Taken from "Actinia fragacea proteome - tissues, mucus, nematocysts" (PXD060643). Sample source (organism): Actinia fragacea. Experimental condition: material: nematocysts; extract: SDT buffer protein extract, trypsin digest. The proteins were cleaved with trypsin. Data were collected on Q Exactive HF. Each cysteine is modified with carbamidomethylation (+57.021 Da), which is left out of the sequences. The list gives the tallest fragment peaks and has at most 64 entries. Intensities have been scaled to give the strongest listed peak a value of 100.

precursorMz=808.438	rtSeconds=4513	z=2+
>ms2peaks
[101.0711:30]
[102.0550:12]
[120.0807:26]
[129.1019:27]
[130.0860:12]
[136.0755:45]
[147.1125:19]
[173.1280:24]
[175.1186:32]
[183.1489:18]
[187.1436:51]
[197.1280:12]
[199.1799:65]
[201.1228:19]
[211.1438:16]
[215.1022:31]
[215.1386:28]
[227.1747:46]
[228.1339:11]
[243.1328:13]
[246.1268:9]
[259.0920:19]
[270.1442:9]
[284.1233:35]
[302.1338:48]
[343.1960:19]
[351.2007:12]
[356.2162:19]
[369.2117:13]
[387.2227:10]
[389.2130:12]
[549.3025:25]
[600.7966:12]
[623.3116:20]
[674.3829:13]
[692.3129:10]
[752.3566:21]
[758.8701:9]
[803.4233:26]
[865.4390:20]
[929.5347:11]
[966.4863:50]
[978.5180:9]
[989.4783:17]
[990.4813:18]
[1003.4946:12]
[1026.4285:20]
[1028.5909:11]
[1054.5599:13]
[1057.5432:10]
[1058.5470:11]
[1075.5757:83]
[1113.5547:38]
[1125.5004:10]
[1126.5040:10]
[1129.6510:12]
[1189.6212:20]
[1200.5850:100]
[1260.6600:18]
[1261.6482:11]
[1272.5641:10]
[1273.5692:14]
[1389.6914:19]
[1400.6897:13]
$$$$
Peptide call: IIEANPLLESFGNAK [99%]
Elemental formula: C73H118N18O23 | Bonds covered: 10 of 14 | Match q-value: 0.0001 | Order taken from the database: S10-F11, G12-A14
Annotated peaks: immonium E 102.0550, immonium F 120.0807, y1-18 129.1019, y1-17 130.0860, y1 147.1125, a2 199.1799, y2-17 201.1228, b2 227.1747, b3 356.2162, y4 389.2130, y6 623.3116, y7 752.3566, y8 865.4390, y9 978.5180, y10-17 1058.5470, y10 1075.5757, y11 1189.6212, y12 1260.6600, y13 1389.6914